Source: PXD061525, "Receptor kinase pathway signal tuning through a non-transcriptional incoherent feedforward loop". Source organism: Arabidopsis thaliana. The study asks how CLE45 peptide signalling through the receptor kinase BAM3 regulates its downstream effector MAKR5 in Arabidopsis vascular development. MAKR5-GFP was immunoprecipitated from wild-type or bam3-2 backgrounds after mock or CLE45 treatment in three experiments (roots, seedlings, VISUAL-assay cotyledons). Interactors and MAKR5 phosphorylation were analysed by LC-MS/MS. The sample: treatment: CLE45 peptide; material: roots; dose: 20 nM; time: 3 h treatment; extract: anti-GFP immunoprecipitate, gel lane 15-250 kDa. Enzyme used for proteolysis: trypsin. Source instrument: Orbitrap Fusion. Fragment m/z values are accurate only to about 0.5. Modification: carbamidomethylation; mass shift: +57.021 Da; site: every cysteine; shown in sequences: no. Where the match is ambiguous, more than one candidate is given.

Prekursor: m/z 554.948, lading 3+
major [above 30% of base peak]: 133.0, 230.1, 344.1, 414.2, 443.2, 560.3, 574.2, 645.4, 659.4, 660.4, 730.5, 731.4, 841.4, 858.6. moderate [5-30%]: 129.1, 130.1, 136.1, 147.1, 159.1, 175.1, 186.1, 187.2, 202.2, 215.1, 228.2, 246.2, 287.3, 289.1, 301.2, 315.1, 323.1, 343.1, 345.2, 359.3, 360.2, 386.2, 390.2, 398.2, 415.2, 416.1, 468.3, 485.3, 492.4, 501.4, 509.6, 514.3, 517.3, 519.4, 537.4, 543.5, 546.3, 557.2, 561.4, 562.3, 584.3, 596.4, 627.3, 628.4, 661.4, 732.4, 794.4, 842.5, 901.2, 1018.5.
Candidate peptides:
  TQNVMACQAVSNIVK (confidence 99%)
Modified residues: only the fixed ones | Molecular formula: C68H119N21O23S2 | Calculated mass: 1661.8229 Da | Intensity explained: 47% | Observed mass: 1661.822 Da | Order not fixed by the main ion series: T1-Q2, S11-N12
Fragment ions:
147.1 y1
246.2 y2
359.3 y3
560.3 y5
659.4 y6
730.5 y7
858.6 y8
1018.5 y9
230.1 b2
344.1 b3
443.2 b4
574.2 b5
645.4 b6
129.1 y1-H2O
228.2 y2-H2O
557.2 b5-NH3
627.3 b6-H2O
202.2 a2
561.4 y5 iso1
731.4 y7 iso1